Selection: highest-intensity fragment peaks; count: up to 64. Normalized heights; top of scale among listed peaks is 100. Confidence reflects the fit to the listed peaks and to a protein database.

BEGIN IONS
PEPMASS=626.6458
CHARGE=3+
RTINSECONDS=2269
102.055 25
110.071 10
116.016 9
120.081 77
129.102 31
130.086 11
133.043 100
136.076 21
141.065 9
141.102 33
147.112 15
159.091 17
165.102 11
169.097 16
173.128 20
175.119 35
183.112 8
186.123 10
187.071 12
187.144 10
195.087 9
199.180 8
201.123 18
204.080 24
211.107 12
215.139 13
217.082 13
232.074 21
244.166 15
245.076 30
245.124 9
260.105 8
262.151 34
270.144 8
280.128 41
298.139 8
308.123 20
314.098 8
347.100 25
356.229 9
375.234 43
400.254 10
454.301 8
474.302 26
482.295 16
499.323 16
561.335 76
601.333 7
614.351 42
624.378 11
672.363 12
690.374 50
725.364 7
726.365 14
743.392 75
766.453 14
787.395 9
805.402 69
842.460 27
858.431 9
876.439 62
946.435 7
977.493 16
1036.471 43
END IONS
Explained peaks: y1 +R (175.119); y2 +S (262.151); y3 +L (375.234); y4 +V (474.302); y5 +S (561.335); y6 +E (690.374); y7 +D (805.402); y8 +A (876.439); y9 +C(cam) (1036.471); b3 +K(cam)TL (400.254); b4 +V (499.323); b5 +D (614.351); b6 +E (743.392); b7 +V (842.460); y2-17 (245.124); y6-18 (672.363); y7-18 (787.395); y8-18 (858.431); b2-17 (270.144); b4-17 (482.295); b6-17 (726.365); int LS-28 (173.128); int LS-18 (183.112); int AD (187.071); int TL-28 (187.144); int LS (201.123); int C(cam)A-28 (204.080); int TL (215.139); int ES (217.082); int C(cam)A (232.074); int DE (245.076); int VC(cam) (260.105); int C(cam)AD (347.100); imm(E) (102.055); imm(C(cam)) (133.043)
Sequence: K(cam)TLVDEVC(cam)ADESVLSR [45%]; else (cam)-KTLVDEVC(cam)ADESVLSR [45%]
Precursor neutral mass: 1876.916 Da

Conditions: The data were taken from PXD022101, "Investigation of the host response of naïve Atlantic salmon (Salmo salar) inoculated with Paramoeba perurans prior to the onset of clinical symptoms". organism=Salmo salar. Naive Atlantic salmon were challenged with the amoeba Paramoeba perurans, the cause of amoebic gill disease, and gill and serum were sampled from unchallenged controls and at 2, 3, 4, 7, 9, 11 and 14 days post-inoculation (four fish per timepoint). Label-free proteomics compared each timepoint with naive controls to characterise the early host immune response. This deposit holds serum runs only. Sample details: material: blood serum. Proteolytic enzyme: trypsin. The instrument was Q Exactive, and the fragmentation method was HCD.